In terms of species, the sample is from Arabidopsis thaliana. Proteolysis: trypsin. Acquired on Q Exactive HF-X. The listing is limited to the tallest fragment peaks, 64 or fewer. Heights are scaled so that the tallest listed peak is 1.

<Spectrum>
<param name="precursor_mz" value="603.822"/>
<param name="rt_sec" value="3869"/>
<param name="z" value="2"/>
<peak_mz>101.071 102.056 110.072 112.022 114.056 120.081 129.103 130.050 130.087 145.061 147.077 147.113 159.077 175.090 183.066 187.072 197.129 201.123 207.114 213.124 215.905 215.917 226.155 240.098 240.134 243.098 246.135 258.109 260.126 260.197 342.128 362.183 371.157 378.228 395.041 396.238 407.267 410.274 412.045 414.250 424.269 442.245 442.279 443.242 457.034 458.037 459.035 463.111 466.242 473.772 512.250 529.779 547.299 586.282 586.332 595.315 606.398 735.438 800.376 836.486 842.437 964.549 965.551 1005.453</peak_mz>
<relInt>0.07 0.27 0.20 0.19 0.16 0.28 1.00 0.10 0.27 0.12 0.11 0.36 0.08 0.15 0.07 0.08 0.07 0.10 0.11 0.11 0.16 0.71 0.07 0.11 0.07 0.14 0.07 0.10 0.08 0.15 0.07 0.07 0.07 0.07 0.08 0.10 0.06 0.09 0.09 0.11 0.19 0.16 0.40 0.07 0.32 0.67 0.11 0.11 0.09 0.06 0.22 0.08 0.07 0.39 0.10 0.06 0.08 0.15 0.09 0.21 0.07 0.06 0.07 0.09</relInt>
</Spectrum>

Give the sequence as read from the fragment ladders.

Precursor m/z 603.822, charge 2+, neutral mass 1205.629 Da.

y ions, from the C-terminus, starting at water plus a proton (19.018):
y1 147.113: +128.095 = K
y2 260.197: +113.084 = L/I
y3 407.267: +147.070 = F
y5 606.398: +199.131 = a gap that could be A + K
y6 735.438: +129.040 = E
y7 836.486: +101.048 = T
y8 964.549: +128.063 = Q
Delta mass, final y ion to intact peptide (MH+): 242.09 = a gap that could be N + Q

b ladder as read from the N-terminus, with a proton (1.007) as the base:
b1 114.056: +113.049 = A with the terminal +42.01
b2 243.098: +129.042 = E
b3 371.157: +128.059 = Q
b? 800.376: +429.219 = a gap, not read here
The last b ion falls 388.25 short of MH+ minus water, which corresponds to a gap, not read here

These steps get as far as [Acetyl]-AEQTE[199.131 Da]FLK, leaving the gaps open. Any L could be I.

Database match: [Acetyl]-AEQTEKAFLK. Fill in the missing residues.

KA accounts for the 199.131 gap (calc. 199.132).
The whole peptide comes to 1205.629 Da, against 1205.629 measured.

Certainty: very high, 99%
Assignments:
- 129.103: y1-H2O
- 147.113: y1
- 120.081: immonium F
- 102.056: immonium E
- 130.087: y1-NH3
- 836.486: y7
- 114.056: b1
- 260.197: y2
- 735.438: y6
- 243.098: b2
- 800.376: b7
- 606.398: y5
- 371.157: b3
- 547.299: y9++
- 965.551: y8 isotope
- 101.071: immonium Q
- 473.772: y8-H2O++
- 407.267: y3
- 964.549: y8
- 595.315: parent-NH3++